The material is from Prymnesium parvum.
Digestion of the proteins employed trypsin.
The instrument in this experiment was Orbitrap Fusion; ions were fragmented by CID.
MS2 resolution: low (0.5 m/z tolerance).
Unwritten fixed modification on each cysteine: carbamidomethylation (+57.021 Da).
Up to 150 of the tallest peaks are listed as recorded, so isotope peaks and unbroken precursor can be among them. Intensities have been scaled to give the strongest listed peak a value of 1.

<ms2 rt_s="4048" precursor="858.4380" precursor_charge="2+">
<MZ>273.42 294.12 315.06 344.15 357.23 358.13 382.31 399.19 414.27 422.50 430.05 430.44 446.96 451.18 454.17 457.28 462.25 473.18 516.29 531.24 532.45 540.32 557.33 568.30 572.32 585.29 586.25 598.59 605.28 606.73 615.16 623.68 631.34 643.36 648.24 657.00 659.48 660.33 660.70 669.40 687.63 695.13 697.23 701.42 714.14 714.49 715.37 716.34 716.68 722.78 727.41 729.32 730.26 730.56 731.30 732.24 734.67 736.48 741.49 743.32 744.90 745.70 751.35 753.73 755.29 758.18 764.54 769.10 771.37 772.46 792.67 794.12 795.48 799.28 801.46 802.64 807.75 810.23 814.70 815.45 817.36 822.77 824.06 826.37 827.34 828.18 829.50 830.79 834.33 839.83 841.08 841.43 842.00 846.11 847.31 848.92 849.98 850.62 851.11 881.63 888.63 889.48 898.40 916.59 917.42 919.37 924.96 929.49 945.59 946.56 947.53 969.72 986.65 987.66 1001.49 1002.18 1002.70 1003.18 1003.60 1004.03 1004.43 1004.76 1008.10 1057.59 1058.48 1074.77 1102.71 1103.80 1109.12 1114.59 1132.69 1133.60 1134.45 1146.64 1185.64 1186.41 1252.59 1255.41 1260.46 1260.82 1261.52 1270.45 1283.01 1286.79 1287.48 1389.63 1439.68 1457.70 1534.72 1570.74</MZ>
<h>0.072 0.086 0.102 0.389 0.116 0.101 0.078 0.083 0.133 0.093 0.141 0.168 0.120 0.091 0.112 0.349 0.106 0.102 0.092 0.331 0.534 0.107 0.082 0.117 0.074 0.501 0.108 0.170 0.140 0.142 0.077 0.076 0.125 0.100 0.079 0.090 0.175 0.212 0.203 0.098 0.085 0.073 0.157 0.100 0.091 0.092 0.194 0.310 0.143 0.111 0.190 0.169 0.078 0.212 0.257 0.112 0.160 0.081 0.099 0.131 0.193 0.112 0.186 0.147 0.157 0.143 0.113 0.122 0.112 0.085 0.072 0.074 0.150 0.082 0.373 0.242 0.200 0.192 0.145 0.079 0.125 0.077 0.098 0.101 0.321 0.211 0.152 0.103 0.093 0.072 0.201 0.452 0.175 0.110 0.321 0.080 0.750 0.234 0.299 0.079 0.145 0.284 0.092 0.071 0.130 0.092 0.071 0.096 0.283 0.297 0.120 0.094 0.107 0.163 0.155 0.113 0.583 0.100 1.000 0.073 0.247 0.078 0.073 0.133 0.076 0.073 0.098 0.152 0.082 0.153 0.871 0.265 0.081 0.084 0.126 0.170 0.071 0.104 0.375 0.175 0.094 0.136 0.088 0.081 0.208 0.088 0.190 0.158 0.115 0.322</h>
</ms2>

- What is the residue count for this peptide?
  It contains 17 residues.

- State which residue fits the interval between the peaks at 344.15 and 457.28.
  Gap: 113.13 | Match: leucine or isoleucine (L/I) | Residue mass: 113.08

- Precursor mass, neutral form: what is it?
  Take the m/z, subtract 1.00728, multiply what remains by 2, and you get 1714.861 Da.

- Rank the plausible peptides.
  VEDLQEGGSAAQTGLLK
Assignment confidence: 0.99

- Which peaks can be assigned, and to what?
  430.44,y4
531.24,y5
659.48,y6
730.56,y7
801.46,y8
888.63,y9
945.59,y10
1002.70,y11
344.15,b3
457.28,b4
585.29,b5
771.37,b7
1185.64,b12
1114.59,y12-17
568.30,b5-17
697.23,b6-17
898.40,b9-17
1439.68,b15-17
557.33,a5
743.32,a7
586.25,b5 13C
802.64,y8 13C

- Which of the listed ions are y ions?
  y4, y5, y6, y7, y8, y9, y10 and y11.

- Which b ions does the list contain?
  b3, b4, b5, b7 and b12.